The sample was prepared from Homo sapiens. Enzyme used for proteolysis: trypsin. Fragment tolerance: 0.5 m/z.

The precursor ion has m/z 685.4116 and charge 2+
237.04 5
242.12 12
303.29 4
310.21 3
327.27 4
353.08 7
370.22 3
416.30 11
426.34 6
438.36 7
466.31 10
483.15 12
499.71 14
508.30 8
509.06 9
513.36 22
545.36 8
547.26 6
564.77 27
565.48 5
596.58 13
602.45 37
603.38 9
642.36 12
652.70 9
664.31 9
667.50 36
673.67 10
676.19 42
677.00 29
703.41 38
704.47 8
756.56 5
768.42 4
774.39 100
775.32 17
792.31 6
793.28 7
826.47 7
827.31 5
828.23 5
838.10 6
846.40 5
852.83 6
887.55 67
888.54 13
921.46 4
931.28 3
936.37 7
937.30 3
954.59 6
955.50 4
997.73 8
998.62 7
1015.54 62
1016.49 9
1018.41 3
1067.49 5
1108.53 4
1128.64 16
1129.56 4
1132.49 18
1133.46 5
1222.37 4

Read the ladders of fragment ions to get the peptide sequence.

The precursor ion (m/z 685.4116, charge 2+) has a neutral mass of 1368.809 Da.

In the y series, reading runs from the C-terminus and begins at water plus a proton (19.018):
y2 303.29: +284.27 = a gap (could be F + H, or H + M(+15.99), or K/Q + R, in either order)
y3 416.30: +113.01 = L/I
y4 545.36: +129.06 = E
y5 602.45: +57.09 = G
y6 703.41: +100.96 = T
y7 774.39: +70.98 = A
y8 887.55: +113.16 = L/I
y9 1015.54: +127.99 = K/Q
y10 1128.64: +113.10 = L/I
Last y -> MH+ (whole peptide): 241.18 = a gap (could be K/Q + L/I, in either order)

b fragments, read from the N-terminus, starting with one proton (1.007):
b ion 242.12: +241.11 = a gap (could be K/Q + L/I, in either order)
b ion 483.15: +241.03 = a gap (could be K/Q + L/I, in either order)
b ion 596.58: +113.43 = L/I
b ion 667.50: +70.92 = A
b ion 768.42: +100.92 = T
b ion 954.59: +186.17 = a gap (could be W, or A + D, or E + G, or S + V, in either order)
b ion 1067.49: +112.90 = L/I
What remains between the final b ion and the whole peptide (MH+, less water)? 284.32 = a gap (could be F + H, or H + M(+15.99), or K/Q + R, in either order)

Partial sequence: <241.11>L(K/Q)LATGEL<284.27>. Leu and Ile weigh the same, so both are written L.

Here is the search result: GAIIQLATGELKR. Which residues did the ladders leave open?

241.11 = GAI (calculated 241.143)
284.27 = KR (calculated 284.196)
The whole peptide comes to 1368.809 Da, against 1368.809 measured.

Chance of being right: 99%
Fragment annotation: 303.29 is y2, 416.30 is y3, 545.36 is y4, 602.45 is y5, 703.41 is y6, 774.39 is y7, 887.55 is y8, 1015.54 is y9, 508.30 is y9^2, 1128.64 is y10, 564.77 is y10^2, 242.12 is b3, 483.15 is b5, 596.58 is b6, 667.50 is b7, 768.42 is b8, 954.59 is b10, 1067.49 is b11, 756.56 is y7-18, 997.73 is y9-18, 466.31 is b5-17, 936.37 is b10-18, 327.27 is a4, 676.19 is parent-18^2, 603.38 is y5 iso1, 704.47 is y6 iso1, 775.32 is y7 iso1, 888.54 is y8 iso1, 937.30 is b10-18 iso1, 955.50 is b10 iso1, 1016.49 is y9 iso1, 1129.56 is y10 iso1